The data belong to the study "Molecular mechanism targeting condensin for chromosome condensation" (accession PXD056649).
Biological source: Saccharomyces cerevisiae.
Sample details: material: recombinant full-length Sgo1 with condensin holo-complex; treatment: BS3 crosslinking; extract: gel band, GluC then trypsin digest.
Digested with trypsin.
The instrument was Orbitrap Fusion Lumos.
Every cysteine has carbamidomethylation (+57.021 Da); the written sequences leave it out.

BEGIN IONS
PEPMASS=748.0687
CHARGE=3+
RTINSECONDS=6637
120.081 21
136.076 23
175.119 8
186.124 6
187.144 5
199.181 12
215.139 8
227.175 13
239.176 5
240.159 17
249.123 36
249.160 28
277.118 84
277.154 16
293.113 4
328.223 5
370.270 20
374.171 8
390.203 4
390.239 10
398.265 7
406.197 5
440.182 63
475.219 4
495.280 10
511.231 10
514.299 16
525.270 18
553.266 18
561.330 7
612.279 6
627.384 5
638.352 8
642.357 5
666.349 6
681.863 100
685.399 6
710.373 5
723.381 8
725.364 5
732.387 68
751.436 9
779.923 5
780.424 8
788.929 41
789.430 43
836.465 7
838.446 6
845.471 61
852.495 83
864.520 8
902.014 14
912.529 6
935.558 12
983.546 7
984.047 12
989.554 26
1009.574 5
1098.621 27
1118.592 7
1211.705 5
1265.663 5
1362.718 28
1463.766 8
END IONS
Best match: FEYIIITPFEHPQLPLER (confidence 99%)
Precursor error: +0.4 ppm
Bonds covered: 13 of 17
From protein: Glycerophosphocholine phosphodiesterase GDE1 (GDE1, Q02979)
Location: 844-861
Species: Saccharomyces cerevisiae
Fragment annotation:
y1	175.119
y4	514.299
y5	627.384
y7	852.495
y8	989.554
y8++	495.280
y9	1118.592
y10	1265.663
y11	1362.718
y11++	681.863
y12	1463.766
y12++	732.387
y13++	788.929
y14++	845.471
y15++	902.014
y16++	983.546
b2	277.118
b3	440.182
b4	553.266
b5	666.349
y12-H2O++	723.381
y13-H2O++	779.923
y14-H2O++	836.465
a2	249.123
a4	525.270
a5	638.352
int(IT-CO)	187.144
int(II-CO)	199.181
int(IT)	215.139
int(II)	227.175
int(YI-CO)	249.160
int(YI)	277.154
int(EY)	293.113
int(IIT)	328.223
int(PFE)	374.171
int(YII)	390.239
int(EYI)	406.197
int(TPFE)	475.219
int(PFEH)	511.231
imm(F)	120.081
imm(Y)	136.076
y13-H2O++ 13C	780.424
y13++ 13C	789.430
y16++ 13C	984.047